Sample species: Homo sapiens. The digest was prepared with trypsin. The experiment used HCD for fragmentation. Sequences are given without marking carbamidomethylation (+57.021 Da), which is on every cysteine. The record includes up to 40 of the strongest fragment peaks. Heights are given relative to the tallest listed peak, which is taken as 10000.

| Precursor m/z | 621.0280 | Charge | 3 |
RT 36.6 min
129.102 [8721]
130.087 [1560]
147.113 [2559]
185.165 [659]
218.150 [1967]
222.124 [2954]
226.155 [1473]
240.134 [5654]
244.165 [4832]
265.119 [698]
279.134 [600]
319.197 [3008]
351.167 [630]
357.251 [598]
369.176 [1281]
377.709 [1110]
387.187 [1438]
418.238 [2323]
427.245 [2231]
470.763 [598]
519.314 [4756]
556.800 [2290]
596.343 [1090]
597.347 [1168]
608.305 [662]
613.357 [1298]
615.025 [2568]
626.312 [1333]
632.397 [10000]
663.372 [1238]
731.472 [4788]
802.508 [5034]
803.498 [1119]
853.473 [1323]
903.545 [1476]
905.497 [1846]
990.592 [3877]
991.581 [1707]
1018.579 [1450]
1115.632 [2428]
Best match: EKEKEKVSTAVLSITAK 0.99
Formula: C81H145N21O28; Calculated mass: 1860.0568 Da; Precursor error: +2.9 ppm; Intensity explained: 71%; Protein match: 26S proteasome non-ATPase regulatory subunit 1 (PSMD1, Q99460); Residues: 822-838; Taxon: Homo sapiens; Measured neutral mass: 1860.062 Da
Annotated peaks: 129.102 y1-H2O, 130.087 y1-NH3, 147.113 y1, 218.150 y2, 240.134 b2-H2O, 319.197 y3, 369.176 b3-H2O, 377.709 b6-H2O++, 387.187 b3, 427.245 b7-H2O++, 470.763 b8-H2O++, 519.314 y5, 556.800 b10-H2O++, 615.025 precursor-H2O+++, 626.312 b5-H2O, 632.397 y6, 663.372 b12-NH3++, 731.472 y7, 802.508 y8, 853.473 b7-H2O, 903.545 y9, 990.592 y10